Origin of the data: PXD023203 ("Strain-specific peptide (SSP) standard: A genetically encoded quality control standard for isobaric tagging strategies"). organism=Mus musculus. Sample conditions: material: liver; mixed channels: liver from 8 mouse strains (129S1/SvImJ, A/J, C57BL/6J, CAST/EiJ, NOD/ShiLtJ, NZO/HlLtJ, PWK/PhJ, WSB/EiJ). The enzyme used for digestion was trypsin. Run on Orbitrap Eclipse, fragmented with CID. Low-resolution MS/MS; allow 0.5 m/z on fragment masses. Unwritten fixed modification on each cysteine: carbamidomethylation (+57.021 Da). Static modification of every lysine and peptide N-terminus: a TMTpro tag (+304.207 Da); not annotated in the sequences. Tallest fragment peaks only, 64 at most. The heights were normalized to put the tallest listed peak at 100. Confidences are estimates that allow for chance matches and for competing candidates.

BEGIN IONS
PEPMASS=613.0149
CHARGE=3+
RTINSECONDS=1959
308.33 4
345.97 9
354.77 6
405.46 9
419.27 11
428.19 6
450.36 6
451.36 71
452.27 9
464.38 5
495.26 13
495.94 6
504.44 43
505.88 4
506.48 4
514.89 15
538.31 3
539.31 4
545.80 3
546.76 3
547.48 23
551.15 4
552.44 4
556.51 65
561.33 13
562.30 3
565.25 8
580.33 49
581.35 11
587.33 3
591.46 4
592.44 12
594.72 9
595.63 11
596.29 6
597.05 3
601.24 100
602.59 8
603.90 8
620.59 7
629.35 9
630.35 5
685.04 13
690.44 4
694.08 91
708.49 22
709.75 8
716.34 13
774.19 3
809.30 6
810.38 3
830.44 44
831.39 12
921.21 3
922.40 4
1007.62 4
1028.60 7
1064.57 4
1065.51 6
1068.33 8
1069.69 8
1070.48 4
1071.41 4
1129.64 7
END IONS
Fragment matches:
y3++: 354.77
y4++: 405.46
b1: 419.27
y1: 451.36
y1 isotope: 452.27
b6++: 464.38
y6-H2O++: 495.26
y6++: 504.44
b7++: 514.89
b8-H2O++: 556.51
y7++: 561.33
b8++: 565.25
y2: 580.33
y2 isotope: 581.35
a3: 587.33
b9++: 629.35
b10-H2O++: 685.04
y3-H2O: 690.44
b10++: 694.08
y3: 708.49
b4: 716.34
b5: 830.44
b5 isotope: 831.39
y6: 1007.62
b7: 1028.60
b8: 1129.64
Candidates, best first:
#1 NPVTNPTTQEK, probability 99%
Chemical formula: C67[13C]14H135N17[15N]4O26
Monoisotopic mass: 1836.0238 Da
Precursor mass error: -0.5 ppm
Cleavages seen: 8 of 10
Taxon: Mus musculus
Observed mass: 1836.023 Da